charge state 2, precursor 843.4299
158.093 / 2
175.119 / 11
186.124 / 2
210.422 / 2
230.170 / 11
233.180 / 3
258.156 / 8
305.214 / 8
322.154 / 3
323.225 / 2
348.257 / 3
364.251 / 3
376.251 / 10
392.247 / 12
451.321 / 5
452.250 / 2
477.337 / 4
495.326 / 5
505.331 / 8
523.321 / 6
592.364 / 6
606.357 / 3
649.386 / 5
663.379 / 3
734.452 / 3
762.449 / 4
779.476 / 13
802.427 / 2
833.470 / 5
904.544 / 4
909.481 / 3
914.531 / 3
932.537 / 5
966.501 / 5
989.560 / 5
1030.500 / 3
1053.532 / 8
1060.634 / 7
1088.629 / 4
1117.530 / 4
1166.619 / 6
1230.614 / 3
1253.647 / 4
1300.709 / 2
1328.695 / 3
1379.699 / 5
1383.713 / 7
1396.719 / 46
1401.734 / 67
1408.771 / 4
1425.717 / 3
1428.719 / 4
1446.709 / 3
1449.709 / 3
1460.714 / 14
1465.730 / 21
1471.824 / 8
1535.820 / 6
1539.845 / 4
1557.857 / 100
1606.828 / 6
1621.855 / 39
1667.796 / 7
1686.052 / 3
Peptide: [TMTpro]-SISGPSVGVM[Oxidation]EM[Oxidation]R - 0.90
Modified residues: a TMTpro tag on the N-terminus, oxidation on M10 and oxidation on M12 | Chemical formula: C63[13C]7H121N17[15N]2O24S2 | Theoretical neutral mass: 1684.8449 Da | Backbone bonds with an ion: 10 of 12 | Protein: Nucleoporin NUP35 (NUP35, Q8NFH5) | Position in protein: 53-65
Labelled peaks:
| m/z | ion |
|---|---|
| 158.093 | y1-NH3 |
| 175.119 | y1 |
| 258.156 | y2-CH4SO |
| 305.214 | intact tag |
| 322.154 | y2 |
| 364.251 | a1 |
| 392.247 | b1 |
| 477.337 | a2 |
| 505.331 | b2 |
| 592.364 | b3 |
| 649.386 | b4 |
| 833.470 | b6 |
| 904.544 | a7 |
| 914.531 | b7-H2O |
| 932.537 | b7 |
| 989.560 | b8 |
| 1030.500 | y10-CH4SO |
| 1060.634 | a9 |
| 1088.629 | b9 |
| 1117.530 | y11-CH4SO |
| 1230.614 | y12-CH4SO |
| 1300.709 | b11-CH4SO |

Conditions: The sample under study is from Homo sapiens. Digested with trypsin. The experiment used Q Exactive HF-X as its mass spectrometer. The software merged each recognised isotope cluster into one peak at charge 1.